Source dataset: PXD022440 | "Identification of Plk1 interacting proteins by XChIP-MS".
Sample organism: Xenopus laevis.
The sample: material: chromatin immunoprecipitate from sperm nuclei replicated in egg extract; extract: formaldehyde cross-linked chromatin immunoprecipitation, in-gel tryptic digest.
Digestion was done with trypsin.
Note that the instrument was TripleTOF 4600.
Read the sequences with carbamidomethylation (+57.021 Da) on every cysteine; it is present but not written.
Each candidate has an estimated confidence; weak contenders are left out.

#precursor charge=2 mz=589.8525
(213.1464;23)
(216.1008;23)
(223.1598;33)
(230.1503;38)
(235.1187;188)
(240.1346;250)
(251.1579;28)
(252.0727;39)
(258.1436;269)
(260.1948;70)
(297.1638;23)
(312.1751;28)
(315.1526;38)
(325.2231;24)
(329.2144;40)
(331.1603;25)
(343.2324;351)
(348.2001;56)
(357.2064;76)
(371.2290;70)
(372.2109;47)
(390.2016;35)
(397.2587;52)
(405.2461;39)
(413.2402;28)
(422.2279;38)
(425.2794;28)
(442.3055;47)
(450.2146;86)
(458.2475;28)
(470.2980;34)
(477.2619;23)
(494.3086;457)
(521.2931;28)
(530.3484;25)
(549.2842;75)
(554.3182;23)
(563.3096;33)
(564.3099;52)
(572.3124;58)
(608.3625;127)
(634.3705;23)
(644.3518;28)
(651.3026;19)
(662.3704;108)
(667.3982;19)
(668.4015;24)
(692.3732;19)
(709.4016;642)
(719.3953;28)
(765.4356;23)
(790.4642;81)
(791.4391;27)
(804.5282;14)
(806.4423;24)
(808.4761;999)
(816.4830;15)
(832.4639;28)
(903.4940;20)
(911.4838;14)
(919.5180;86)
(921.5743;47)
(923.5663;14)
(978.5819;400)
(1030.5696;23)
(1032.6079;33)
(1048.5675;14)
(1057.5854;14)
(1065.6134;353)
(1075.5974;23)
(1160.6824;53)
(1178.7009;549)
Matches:
1) LSGIVTNPHIK: secure, 99%
Modifications: none
Formula: C53H91N15O15
Error: +7.2 ppm
Intensity explained: 75%
Bond coverage: 9 of 10
Neutral mass: 1177.690 Da
Assignments: 260.19 is y2 | 397.26 is y3 | 494.31 is y4 | 608.36 is y5 | 709.40 is y6 | 808.48 is y7 | 978.58 is y9 | 1065.61 is y10 | 258.14 is b3 | 371.23 is b4 | 470.30 is b5 | 692.37 is y6-17 | 790.46 is y7-18 | 791.44 is y7-17 | 1048.57 is y10-17 | 240.13 is b3-18 | 230.15 is a3 | 343.23 is a4 | 442.31 is a5 | 1178.70 is parent | 216.10 is int(TN) | 235.12 is int(PH) | 450.21 is int(TNPH)